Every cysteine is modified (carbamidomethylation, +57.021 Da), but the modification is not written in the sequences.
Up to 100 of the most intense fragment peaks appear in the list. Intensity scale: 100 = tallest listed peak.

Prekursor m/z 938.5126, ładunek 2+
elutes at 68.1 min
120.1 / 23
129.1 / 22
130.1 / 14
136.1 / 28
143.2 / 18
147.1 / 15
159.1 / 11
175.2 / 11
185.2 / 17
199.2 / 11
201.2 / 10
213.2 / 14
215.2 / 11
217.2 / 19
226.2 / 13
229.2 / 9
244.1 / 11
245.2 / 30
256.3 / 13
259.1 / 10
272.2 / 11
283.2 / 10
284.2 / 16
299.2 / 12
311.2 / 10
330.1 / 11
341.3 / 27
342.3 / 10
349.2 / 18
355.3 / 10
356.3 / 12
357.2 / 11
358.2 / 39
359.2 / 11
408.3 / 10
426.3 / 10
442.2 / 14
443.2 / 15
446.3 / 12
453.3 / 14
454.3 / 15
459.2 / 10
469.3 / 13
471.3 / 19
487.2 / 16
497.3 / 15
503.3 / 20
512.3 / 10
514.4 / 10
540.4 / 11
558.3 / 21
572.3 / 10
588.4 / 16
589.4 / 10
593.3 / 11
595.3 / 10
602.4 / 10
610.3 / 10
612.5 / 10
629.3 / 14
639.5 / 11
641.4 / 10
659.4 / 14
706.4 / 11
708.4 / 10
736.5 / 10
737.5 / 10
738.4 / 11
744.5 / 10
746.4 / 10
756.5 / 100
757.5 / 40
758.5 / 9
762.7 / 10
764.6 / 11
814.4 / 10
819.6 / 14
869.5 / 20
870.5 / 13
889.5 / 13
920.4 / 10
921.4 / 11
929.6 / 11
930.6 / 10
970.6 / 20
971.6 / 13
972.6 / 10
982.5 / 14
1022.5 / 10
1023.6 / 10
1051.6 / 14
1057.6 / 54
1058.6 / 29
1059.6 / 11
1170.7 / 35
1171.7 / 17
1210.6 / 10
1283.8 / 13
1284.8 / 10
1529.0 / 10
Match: YGQPFLLSTLPGVGGELK
Estimated probability: 0.99
Other contenders: nothing close
PTMs: none | Molecular formula: C88H138N20O25 | Error: -1.9 ppm | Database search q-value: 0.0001 | Protein: Cilia- and flagella-associated protein 161 (A0A913XIB0) | Protein's organism: Exaiptasia diaphana
Peak identities:
147.1,y1
503.3,y5
602.4,y6
659.4,y7
756.5,y8
869.5,y9
970.6,y10
1057.6,y11
1170.7,y12
1283.8,y13
764.6,y15²⁺
349.2,b3
593.3,b5
706.4,b6
129.1,y1-H2O
641.4,y7-H2O
738.4,y8-H2O
889.5,b8-NH3
446.3,y4 or b4
929.6,p-H2O²⁺
120.1,immonium F
757.5,y8 13C
870.5,y9 13C
971.6,y10 13C
1058.6,y11 13C
1171.7,y12 13C
1284.8,y13 13C

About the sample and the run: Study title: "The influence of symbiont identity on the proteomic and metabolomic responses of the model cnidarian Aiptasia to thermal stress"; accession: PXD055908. The material is from Exaiptasia diaphana. Conditions of this sample: material: host tissue fraction (symbionts removed). enzyme=trypsin. Fragmentation was carried out by HCD, with Orbitrap Fusion Lumos as the instrument. Low-resolution MS/MS; allow 0.5 m/z on fragment masses.